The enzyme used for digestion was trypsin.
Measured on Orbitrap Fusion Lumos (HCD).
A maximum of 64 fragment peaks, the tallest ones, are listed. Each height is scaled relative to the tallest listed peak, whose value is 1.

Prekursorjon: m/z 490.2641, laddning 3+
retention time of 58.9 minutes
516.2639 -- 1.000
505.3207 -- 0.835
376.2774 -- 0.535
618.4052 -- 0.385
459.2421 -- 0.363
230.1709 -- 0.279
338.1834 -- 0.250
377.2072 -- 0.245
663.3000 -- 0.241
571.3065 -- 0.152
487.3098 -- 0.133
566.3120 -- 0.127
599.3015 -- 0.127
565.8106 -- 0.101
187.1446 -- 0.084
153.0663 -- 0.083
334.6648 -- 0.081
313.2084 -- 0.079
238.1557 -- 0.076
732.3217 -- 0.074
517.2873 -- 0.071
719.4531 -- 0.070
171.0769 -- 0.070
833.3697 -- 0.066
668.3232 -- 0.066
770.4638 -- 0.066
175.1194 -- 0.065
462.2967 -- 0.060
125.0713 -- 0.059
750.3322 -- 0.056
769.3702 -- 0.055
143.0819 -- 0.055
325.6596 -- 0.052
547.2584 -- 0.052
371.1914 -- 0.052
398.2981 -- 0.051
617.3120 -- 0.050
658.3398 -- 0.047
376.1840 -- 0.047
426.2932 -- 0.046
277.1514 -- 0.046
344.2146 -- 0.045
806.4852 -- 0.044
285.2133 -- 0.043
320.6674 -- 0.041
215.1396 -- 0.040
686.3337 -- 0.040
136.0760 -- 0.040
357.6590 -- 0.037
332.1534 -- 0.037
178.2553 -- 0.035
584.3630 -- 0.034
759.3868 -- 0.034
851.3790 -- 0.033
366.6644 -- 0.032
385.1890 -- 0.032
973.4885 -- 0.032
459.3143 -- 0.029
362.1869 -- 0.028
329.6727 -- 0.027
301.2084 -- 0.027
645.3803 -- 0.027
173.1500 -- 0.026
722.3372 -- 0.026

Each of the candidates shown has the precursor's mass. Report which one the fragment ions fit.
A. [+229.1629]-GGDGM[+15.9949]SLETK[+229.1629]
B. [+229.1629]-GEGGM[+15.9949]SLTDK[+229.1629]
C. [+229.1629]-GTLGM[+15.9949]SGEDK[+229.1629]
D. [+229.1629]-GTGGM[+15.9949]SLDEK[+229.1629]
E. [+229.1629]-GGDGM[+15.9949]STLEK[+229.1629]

Selected: E, [+229.1629]-GGDGM[+15.9949]STLEK[+229.1629]. Matched ions (b and y): 8 for A, 1 for B, 1 for C, 2 for D and 11 for E.

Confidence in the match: secure
Fragment annotation: 187.1446 is internal-TL-28, 215.1396 is internal-TL, 230.1709 is whole tag, 344.2146 is b2, 376.2774 is y1, 459.2421 is b3, 487.3098 is y2-18, 505.3207 is y2, 516.2639 is b4, 599.3015 is b5-64, 618.4052 is y3, 663.3000 is b5, 686.3337 is b6-64, 719.4531 is y4, 722.3372 is a6, 732.3217 is b6-18, 750.3322 is b6, 806.4852 is y5, 833.3697 is b7-18, 851.3790 is b7